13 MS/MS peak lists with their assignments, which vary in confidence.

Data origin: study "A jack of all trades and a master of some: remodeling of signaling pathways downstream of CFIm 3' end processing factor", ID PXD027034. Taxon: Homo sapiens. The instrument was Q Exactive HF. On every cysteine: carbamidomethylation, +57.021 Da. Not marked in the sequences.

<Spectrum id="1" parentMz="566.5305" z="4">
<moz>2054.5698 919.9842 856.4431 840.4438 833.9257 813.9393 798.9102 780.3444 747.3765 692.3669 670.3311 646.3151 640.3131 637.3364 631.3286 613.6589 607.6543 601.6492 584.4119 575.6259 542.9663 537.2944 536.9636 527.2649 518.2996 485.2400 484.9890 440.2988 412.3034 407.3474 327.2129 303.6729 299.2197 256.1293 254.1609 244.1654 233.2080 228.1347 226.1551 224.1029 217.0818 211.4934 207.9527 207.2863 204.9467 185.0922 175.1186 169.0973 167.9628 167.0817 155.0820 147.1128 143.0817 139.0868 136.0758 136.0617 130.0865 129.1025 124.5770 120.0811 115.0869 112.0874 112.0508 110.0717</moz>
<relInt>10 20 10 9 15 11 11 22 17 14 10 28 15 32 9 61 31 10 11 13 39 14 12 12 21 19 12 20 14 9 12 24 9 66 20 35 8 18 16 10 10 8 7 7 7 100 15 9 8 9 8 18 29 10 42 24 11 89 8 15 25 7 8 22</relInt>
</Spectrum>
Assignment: no reliable match

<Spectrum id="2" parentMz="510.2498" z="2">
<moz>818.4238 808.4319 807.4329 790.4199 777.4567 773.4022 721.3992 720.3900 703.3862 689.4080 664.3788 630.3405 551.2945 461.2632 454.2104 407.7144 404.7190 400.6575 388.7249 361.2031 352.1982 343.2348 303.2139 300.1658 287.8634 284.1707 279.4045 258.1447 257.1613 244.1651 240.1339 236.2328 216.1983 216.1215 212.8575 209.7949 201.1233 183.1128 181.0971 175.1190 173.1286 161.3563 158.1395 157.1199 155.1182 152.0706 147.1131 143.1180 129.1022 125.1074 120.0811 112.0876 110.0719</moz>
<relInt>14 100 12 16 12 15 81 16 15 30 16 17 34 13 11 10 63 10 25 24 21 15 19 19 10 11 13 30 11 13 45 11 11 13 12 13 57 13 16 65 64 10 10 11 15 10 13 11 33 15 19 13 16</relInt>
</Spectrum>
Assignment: no confident match

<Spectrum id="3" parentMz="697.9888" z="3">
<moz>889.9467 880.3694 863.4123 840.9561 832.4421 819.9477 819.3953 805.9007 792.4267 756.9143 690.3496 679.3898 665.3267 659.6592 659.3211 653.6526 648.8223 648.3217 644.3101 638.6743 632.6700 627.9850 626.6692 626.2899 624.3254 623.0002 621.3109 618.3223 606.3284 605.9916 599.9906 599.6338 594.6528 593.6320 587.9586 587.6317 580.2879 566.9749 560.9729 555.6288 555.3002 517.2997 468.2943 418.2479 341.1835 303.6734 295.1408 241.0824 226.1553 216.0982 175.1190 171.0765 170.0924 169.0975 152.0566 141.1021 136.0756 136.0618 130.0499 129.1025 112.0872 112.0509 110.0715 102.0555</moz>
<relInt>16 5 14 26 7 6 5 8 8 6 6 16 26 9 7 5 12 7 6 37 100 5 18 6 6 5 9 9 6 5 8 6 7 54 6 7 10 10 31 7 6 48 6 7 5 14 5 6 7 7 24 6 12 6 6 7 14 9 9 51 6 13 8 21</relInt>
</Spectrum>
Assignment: unidentified

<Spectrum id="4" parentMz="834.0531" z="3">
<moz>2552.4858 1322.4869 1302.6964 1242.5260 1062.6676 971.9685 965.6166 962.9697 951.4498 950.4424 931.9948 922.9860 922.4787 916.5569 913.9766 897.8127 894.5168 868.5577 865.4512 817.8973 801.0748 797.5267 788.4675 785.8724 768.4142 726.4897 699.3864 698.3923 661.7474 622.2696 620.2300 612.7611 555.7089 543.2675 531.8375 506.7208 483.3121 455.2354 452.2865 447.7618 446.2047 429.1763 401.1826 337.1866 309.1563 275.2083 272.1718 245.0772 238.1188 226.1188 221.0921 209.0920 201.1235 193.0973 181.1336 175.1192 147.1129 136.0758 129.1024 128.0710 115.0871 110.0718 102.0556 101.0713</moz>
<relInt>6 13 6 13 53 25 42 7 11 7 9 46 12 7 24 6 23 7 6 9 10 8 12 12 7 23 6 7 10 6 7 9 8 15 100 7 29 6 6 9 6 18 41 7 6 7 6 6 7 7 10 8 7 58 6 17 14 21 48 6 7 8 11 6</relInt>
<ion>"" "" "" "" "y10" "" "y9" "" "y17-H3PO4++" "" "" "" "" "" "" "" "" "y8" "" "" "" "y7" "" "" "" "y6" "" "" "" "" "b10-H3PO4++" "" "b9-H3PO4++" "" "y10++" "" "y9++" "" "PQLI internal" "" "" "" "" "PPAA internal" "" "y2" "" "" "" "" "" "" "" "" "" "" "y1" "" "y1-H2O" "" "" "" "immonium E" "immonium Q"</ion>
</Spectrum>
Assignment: KRESES(+79.97)ES(+79.97)DETPPAAPQLIKK
Assignment confidence: 50%
Could also be: KRES(+79.97)ESES(+79.97)DETPPAAPQLIKK [25%]; KRES(+79.97)ES(+79.97)ESDETPPAAPQLIKK [15%]
Too few site-determining ions to place the modification firmly.
Protein's organism: Homo sapiens

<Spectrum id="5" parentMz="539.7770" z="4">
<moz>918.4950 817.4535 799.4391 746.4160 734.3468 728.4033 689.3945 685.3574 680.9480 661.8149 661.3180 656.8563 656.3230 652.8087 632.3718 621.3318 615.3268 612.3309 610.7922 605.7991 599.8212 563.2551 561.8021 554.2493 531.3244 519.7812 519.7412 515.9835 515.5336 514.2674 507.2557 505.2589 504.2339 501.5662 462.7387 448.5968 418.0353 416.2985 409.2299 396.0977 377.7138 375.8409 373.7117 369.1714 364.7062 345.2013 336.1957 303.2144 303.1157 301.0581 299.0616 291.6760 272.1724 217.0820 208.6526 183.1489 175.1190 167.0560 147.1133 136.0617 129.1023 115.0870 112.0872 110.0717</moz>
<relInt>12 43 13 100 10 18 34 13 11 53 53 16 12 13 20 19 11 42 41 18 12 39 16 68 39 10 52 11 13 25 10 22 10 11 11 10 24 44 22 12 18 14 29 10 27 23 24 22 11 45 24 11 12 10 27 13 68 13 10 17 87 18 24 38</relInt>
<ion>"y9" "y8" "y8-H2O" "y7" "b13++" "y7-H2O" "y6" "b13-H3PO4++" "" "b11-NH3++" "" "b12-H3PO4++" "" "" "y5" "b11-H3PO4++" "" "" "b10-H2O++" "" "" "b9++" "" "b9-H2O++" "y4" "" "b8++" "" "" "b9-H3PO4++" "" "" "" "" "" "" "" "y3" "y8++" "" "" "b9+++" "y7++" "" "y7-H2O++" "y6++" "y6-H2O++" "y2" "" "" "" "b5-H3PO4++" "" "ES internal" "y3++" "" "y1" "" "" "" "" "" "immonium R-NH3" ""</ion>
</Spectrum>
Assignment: VTRRS(+79.97)TQESLTAGGTDLKR
Assignment confidence: 45%
Could also be: VTRRST(+79.97)QESLTAGGTDLKR [25%]; VT(+79.97)RRSTQESLTAGGTDLKR [20%]; VTRRSTQES(+79.97)LTAGGTDLKR [5%]
Too few site-determining ions to place the modification firmly.
Protein's organism: Homo sapiens

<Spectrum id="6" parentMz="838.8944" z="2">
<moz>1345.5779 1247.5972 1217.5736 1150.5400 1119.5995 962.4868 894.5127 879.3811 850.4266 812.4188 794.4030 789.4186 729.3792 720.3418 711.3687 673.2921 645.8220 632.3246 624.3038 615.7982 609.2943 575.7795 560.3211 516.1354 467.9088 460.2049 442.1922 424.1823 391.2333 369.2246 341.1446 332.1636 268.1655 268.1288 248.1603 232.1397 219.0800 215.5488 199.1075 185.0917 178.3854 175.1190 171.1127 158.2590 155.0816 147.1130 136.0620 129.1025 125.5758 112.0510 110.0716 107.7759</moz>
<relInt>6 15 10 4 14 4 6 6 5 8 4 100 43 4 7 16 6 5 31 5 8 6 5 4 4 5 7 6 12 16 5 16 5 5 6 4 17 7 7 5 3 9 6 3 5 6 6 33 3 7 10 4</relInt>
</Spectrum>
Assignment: no confident match

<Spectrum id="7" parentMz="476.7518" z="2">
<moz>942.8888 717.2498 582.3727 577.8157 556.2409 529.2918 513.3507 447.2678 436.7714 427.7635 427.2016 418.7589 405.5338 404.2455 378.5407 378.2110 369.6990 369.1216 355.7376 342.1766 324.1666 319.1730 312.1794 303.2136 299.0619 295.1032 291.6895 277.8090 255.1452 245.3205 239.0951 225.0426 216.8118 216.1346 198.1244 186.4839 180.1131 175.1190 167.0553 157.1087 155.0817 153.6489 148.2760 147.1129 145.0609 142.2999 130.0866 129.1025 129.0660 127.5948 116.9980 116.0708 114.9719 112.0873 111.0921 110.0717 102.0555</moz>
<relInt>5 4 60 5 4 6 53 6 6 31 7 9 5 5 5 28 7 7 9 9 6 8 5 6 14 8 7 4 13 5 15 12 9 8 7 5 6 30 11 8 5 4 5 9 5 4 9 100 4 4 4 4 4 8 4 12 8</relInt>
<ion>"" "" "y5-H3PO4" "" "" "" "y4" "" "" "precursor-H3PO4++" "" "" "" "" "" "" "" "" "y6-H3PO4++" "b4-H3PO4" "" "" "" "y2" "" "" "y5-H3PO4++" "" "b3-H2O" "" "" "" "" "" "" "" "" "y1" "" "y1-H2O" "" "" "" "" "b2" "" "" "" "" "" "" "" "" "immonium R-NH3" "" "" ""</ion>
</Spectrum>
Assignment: GSKS(+79.97)PLKR
Assignment confidence: 99%
Precursor error: -1.3 ppm | Protein's organism: Homo sapiens | Order not fixed by the main ion series: G1-S2, K3-S4, P5-L6

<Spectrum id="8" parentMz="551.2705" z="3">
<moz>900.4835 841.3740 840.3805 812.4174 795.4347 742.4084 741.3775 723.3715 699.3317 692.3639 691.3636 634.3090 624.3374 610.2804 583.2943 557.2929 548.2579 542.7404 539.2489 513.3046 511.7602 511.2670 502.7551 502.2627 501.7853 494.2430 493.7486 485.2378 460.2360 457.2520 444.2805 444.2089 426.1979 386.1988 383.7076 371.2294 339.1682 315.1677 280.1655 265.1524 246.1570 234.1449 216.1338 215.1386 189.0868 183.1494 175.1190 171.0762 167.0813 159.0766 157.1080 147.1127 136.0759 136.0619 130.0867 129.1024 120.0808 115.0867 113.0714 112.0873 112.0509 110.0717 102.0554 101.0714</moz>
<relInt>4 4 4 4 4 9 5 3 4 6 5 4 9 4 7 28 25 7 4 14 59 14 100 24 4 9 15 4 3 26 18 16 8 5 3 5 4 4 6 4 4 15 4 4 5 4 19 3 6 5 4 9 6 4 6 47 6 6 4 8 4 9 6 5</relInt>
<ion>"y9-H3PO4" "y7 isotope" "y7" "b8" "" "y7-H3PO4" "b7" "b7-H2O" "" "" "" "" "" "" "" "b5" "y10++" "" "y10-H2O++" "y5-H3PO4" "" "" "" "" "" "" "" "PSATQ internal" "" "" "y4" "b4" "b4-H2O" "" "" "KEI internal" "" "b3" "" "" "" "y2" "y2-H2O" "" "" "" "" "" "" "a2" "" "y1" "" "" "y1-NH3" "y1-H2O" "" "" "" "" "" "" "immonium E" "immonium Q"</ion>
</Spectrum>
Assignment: DAKEIPSATQS(+79.97)PISK
Assignment confidence: 95%
Precursor error: +1.9 ppm | Protein's organism: Homo sapiens | Order not fixed by the main ion series: D1-K3, P6-S7, T9-S11, P12-I13

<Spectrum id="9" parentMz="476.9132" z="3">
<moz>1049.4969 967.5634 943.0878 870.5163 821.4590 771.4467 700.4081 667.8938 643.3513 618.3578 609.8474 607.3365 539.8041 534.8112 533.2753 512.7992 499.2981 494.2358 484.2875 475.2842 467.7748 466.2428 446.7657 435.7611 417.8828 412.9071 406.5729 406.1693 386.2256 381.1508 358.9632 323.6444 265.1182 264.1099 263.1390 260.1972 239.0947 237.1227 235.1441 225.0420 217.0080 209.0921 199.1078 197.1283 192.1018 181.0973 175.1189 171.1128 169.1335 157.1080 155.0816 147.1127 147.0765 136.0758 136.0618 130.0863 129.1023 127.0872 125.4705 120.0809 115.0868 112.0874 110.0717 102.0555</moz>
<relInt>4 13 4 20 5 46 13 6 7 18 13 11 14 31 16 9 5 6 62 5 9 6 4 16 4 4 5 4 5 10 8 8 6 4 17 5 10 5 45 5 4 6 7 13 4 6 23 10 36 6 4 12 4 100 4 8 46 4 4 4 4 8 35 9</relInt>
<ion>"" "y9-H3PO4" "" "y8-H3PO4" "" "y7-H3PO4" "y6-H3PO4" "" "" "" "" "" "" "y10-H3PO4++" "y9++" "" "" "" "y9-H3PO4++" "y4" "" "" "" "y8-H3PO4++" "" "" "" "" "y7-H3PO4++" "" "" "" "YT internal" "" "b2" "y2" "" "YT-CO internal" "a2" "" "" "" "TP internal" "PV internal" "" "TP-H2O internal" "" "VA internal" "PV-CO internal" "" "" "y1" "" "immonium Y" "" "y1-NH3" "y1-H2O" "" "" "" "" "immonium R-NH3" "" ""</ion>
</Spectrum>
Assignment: VYTPVAS(+79.97)RQSLK
Assignment confidence: 75%
Could also be: VYTPVASRQS(+79.97)LK [25%]
Too few site-determining ions to place the modification firmly.
Protein's organism: Homo sapiens

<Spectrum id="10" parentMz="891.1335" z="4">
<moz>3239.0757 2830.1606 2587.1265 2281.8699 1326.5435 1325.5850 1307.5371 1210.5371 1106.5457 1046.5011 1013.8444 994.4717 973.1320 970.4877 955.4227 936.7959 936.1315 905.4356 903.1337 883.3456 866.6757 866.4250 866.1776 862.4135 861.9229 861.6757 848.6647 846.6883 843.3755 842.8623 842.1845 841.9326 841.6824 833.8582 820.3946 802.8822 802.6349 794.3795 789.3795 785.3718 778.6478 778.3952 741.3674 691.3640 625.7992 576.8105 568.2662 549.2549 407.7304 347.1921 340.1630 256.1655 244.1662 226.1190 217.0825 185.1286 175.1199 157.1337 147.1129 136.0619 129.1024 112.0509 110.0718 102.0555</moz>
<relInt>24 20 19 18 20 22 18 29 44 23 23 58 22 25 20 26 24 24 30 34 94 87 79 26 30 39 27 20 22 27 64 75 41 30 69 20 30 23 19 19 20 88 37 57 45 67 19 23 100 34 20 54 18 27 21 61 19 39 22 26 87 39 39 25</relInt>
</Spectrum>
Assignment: unknown

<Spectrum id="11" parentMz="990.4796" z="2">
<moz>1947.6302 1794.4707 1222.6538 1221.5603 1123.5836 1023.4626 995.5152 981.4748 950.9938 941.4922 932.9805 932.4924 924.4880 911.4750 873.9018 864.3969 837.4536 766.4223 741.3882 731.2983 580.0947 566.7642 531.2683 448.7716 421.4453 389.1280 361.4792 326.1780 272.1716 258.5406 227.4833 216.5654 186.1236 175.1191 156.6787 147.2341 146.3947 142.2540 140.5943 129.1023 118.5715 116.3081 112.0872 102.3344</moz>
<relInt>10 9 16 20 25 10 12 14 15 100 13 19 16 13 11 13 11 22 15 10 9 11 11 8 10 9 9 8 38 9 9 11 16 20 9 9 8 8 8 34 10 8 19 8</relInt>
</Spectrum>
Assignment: no peptide assigned

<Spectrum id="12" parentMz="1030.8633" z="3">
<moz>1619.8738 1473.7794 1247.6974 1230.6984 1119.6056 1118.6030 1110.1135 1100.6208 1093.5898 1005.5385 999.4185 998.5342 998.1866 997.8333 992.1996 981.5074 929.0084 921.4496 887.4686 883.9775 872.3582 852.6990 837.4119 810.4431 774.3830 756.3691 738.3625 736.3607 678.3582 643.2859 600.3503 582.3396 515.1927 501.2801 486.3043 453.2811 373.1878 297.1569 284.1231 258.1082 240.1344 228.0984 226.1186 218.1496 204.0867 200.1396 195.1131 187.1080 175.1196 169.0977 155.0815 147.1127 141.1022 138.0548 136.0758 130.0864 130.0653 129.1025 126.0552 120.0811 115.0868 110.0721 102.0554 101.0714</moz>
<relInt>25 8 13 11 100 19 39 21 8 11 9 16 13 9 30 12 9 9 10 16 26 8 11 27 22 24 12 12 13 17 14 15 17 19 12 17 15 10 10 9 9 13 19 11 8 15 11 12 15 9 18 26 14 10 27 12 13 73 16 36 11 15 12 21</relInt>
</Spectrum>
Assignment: no confident match

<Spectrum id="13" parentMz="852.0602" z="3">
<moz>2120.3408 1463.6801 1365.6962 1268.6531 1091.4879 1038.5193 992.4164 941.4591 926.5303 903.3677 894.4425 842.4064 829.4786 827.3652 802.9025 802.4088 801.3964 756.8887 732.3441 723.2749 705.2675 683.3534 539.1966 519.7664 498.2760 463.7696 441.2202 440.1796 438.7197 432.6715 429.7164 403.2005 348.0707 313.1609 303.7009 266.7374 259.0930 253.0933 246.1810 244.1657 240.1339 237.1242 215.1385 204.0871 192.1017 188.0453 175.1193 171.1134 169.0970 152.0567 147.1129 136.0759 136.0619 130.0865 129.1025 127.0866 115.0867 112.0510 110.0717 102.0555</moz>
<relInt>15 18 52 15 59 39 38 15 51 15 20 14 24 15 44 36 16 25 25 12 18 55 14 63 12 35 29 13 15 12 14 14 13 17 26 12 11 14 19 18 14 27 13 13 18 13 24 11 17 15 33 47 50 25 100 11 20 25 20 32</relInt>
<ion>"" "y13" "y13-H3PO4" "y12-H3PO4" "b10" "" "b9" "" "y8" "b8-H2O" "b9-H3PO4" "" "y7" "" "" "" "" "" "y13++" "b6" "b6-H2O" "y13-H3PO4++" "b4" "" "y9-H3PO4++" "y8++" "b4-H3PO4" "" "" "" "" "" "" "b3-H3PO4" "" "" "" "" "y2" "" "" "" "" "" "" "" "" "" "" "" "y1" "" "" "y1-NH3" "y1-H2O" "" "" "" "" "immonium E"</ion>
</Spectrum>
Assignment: RSS(+79.97)QPSPTAVPASDS(+79.97)PPTKQEVK
Assignment confidence: 50%
Could also be: RS(+79.97)SQPSPTAVPASDS(+79.97)PPTKQEVK [45%]
Too few site-determining ions to place the modification firmly.
Protein's organism: Homo sapiens